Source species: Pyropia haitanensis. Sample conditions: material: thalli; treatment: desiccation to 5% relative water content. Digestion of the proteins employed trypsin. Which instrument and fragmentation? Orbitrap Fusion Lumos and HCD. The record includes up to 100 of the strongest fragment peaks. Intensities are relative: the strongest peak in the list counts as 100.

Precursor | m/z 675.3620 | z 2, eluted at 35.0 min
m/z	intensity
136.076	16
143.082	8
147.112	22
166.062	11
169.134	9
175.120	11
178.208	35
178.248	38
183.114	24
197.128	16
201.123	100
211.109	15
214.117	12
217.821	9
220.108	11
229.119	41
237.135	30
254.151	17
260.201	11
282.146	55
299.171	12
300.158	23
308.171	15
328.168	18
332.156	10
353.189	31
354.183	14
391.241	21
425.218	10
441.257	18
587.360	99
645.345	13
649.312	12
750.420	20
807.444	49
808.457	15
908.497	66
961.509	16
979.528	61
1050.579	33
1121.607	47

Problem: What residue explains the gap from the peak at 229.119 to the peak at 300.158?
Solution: With a residue mass of 71.037, alanine (A) matches the gap of 71.039.

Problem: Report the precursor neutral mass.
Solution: 1348.709 Da, the result of (m/z minus 1.00728) times 2.

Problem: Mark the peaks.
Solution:
* 136.076 = immonium Y
* 143.082 = int AA
* 147.112 = y1+
* 169.134 = int PV-CO
* 197.128 = int PV
* 201.123 = a2+
* 211.109 = b2-H2O+
* 229.119 = b2+
* 260.201 = y2+
* 282.146 = b3-H2O+
* 300.158 = b3+
* 328.168 = int PVM
* 391.241 = y3+
* 441.257 = int PVML
* 587.360 = y5+
* 750.420 = y6+
* 807.444 = y7+
* 908.497 = y8+
* 961.509 = y9-H2O+
* 979.528 = y9+
* 1050.579 = y10+
* 1121.607 = y11+

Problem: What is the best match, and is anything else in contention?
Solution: EVAAATGYPVMLK
Assignment confidence: 0.99

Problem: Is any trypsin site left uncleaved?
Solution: Count: 0.

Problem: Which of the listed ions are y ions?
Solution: y1, y2, y3, y5, y6, y7, y8, y9, y10 and y11.

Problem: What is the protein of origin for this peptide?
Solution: Uncharacterized protein (I4F81_004904, A0ACC3BWR3, Pyropia yezoensis), residues 257 to 269.